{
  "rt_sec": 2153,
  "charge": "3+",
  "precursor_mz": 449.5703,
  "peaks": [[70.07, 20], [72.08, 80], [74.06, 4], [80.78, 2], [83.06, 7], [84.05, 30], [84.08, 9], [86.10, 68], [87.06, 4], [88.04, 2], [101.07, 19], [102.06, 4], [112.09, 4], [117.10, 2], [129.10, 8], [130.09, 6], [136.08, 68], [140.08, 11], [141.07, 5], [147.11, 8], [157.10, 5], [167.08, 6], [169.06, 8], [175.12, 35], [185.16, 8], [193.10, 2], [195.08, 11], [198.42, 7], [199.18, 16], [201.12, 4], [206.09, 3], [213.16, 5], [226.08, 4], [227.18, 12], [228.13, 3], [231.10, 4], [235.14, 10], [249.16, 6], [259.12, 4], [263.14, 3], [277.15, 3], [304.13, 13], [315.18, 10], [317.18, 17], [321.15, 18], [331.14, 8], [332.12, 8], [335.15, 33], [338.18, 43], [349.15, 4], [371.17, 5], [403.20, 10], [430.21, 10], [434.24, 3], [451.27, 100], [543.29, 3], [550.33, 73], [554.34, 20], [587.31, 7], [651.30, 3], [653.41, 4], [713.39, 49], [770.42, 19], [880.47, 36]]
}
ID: LLVQNQDEM[+15.9949]IK (75%)
Measured neutral mass: 1345.689 Da
Fragment matches: 72.08: imm. V, 74.06: y1(2+), 84.05: imm. E-H2O, 84.08: imm. K-NH3, 86.10: imm. L/I, 87.06: imm. N, 88.04: imm. D, 101.07: imm. Q, 102.06: imm. E, 129.10: y1-H2O, 130.09: y1-NH3, 147.11: y1, 199.18: a2, 227.18: b2, 371.17: QNQ internal, 550.33: b5-H2O, 587.31: y5-CH4SO, 651.30: y5
Another precursor seems to contribute: QGYVIYR (2+), giving 175.12: y1, 338.18: y2, 349.15: b3, 451.27: y3, 713.39: y5, 770.42: y6

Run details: Species: Schistosoma mansoni. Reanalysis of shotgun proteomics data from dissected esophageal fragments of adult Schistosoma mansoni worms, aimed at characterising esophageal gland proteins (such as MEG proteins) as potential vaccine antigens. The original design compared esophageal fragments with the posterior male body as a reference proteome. The sample: material: esophageal fragment of adult worm; time: adult, 45 days after mouse infection. Cleaved with trypsin. Note that the instrument was Q Exactive HF.